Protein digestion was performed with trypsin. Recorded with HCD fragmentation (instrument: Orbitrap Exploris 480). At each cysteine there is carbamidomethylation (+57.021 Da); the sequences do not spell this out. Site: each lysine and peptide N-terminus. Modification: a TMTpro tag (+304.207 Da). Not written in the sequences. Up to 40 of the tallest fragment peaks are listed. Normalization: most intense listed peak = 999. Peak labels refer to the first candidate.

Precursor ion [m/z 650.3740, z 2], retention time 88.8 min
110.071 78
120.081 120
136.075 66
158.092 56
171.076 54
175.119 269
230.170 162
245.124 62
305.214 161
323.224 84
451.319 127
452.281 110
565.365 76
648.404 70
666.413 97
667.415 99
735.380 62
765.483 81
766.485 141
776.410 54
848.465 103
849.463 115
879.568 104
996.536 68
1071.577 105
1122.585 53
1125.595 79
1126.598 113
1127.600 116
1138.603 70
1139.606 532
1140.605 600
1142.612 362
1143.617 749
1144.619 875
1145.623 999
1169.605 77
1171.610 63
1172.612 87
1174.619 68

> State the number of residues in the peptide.
It has 8 residues.

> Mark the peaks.
ion	m/z
y1 +R	175.119
y6	735.380
y7 +L	848.465
b1 +F	452.281
b2 +L	565.365
b3 +T	666.413
b4 +V	765.483
y1-NH3	158.092
y2-NH3	245.124
b3-H2O	648.404
immonium F	120.081
tag ion	305.214

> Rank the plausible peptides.
#1 FLTVLCSR, 99%

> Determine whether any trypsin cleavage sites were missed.
Zero missed sites.

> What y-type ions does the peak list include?
y1, y6 and y7.

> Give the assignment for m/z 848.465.
The peak at m/z 848.465 comes from y7, that is, the last 7 residues (LTVLCSR), charge 1+.

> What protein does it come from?
Annexin A4 (ANXA4, P09525), residues 193 to 200.